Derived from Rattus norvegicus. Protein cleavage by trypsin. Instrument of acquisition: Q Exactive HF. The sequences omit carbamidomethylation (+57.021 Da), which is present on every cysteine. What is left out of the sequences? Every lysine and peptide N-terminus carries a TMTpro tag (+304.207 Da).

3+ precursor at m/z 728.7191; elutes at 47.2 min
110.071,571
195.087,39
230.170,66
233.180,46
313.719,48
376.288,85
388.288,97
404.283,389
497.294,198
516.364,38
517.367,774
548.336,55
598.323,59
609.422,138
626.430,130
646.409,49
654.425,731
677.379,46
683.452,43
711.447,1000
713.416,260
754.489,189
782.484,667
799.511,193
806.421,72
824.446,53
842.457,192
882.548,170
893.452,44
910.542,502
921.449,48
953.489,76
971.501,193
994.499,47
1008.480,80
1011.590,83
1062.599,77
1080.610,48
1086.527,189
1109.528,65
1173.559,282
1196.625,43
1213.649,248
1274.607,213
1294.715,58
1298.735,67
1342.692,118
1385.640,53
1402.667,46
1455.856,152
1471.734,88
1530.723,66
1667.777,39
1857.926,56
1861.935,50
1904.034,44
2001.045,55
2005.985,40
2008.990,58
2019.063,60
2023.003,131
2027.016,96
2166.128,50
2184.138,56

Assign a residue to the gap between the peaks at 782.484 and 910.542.
The spacing of 128.058 matches glutamine (Q), whose residue mass is 128.059.

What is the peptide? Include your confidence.
VLHGAQTSDEEKDF, 0.99

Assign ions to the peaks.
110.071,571 H immonium
195.087,39 internal-HG
230.170,66 unknown
233.180,46 unknown
313.719,48 unknown
376.288,85 a1
388.288,97 unknown
404.283,389 b1
497.294,198 b7-H2O^2+
516.364,38 unknown
517.367,774 b2
548.336,55 internal-KD
598.323,59 b9-H2O^2+
609.422,138 unknown
626.430,130 a3
646.409,49 unknown
654.425,731 b3
677.379,46 internal-EKD
683.452,43 a4
711.447,1000 b4
713.416,260 y3
754.489,189 a5
782.484,667 b5
799.511,193 unknown
806.421,72 internal-DEEK
824.446,53 y4-H2O
842.457,192 y4
882.548,170 a6
893.452,44 unknown
910.542,502 b6
921.449,48 unknown
953.489,76 y5-H2O
971.501,193 y5
994.499,47 unknown
1008.480,80 unknown
1011.590,83 b7
1062.599,77 unknown
1080.610,48 b8-H2O
1086.527,189 y6
1109.528,65 unknown
1173.559,282 y7
1196.625,43 b9-NH3
1213.649,248 b9
1274.607,213 y8
1294.715,58 unknown
1298.735,67 unknown
1342.692,118 b10
1385.640,53 y9-NH3
1402.667,46 y9
1455.856,152 unknown
1471.734,88 b11
1530.723,66 y11
1667.777,39 y12
1857.926,56 unknown
1861.935,50 unknown
1904.034,44 b12
2001.045,55 b13-H2O
2005.985,40 unknown
2008.990,58 unknown
2019.063,60 b13
2023.003,131 unknown
2027.016,96 unknown
2166.128,50 unknown
2184.138,56 precursor